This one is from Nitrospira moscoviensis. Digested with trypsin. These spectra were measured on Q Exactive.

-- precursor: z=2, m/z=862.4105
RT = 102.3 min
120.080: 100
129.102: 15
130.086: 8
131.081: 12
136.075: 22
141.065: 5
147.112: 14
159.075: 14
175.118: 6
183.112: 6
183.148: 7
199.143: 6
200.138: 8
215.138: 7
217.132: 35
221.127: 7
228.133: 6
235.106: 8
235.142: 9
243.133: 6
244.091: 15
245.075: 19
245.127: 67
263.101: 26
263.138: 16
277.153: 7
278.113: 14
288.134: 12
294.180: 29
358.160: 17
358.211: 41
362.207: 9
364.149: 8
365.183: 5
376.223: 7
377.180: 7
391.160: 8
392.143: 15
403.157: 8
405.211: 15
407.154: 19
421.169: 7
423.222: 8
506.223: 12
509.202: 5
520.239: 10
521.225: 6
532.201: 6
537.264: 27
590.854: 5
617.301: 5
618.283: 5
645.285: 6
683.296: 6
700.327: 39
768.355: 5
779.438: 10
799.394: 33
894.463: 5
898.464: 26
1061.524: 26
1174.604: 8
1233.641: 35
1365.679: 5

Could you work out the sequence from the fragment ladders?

The uncharged mass of the precursor at m/z 862.4105 (2+) is 1722.806 Da.

Here is the y series, read from the C-terminus and starting from water plus a proton (19.018):
y1 147.112: +128.094 = K
y2 294.180: +147.068 = F
y3 423.222: +129.042 = E
y4 537.264: +114.042 = N
y5 700.327: +163.063 = Y
y6 799.394: +99.067 = V
y7 898.464: +99.070 = V
y8 1061.524: +163.060 = Y
y9 1174.604: +113.080 = L/I
From the last y ion up to MH+: 549.21 = residues not identified by this step

b series, read from the N-terminus, beginning at a proton (1.007):
b2 159.075: +158.068 = a gap that may be A + S, or G + T (this step gives no order)
b4 421.169: +262.094 = a gap that may be D + F, or M + M (this step gives no order)

b 421.169 plus y 1174.604 differs from the neutral mass plus two protons by 129.05 = E

From these steps alone: <158.068><262.094>ELYVVYNEFK. L = Leu or Ile.

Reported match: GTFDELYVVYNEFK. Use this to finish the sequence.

The gap of 158.068 is GT, calculated 158.069.
The gap of 262.094 is FD, calculated 262.095.
Total: 1722.814 Da calculated, 1722.806 Da from the precursor.

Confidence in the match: 99%
Ions assigned:
| m/z | ion |
|---|---|
| 120.08 | imm F |
| 700.33 | y5+ |
| 799.39 | y6+ |
| 294.18 | y2+ |
| 537.26 | y4+ |
| 263.10 | int(FD) |
| 1061.52 | y8+ |
| 898.46 | y7+ |
| 136.08 | imm Y |
| 407.15 | int(YNE) |
| 245.08 | int(DE) |
| 358.16 | int(DEL) |
| 263.14 | int(YV) |
| 405.21 | y3-H2O+ |
| 129.10 | y1-H2O+ |
| 392.14 | int(FDE) |
| 244.09 | int(NE) |
| 147.11 | y1+ |
| 278.11 | int(YN) |
| 159.08 | b2+ |
| 288.13 | b3-H2O+ |
| 506.22 | int(VYNE) |
| 131.08 | a2+ |
| 520.24 | y4-NH3+ |
| 235.14 | int(YV-CO) |
| 362.21 | int(YVV) |
| 1174.60 | y9+ |
| 423.22 | y3+ |
| 364.15 | int(TFD) |
| 403.16 | b4-H2O+ |
| 130.09 | y1-NH3+ |
| 235.11 | int(FD-CO) |
| 391.16 | int(NEF) |
| 277.15 | y2-NH3+ |
| 377.18 | int(VYN) |
| 215.14 | int(EL-CO) |
| 421.17 | b4+ |
| 376.22 | int(LYV) |
| 645.29 | b6-H2O+ |
| 199.14 | int(VV) |
| 243.13 | int(EL) |
| 521.23 | int(DELY) |
| 532.20 | b5-H2O+ |
| 683.30 | y5-NH3+ |
| 141.07 | b2-H2O+ |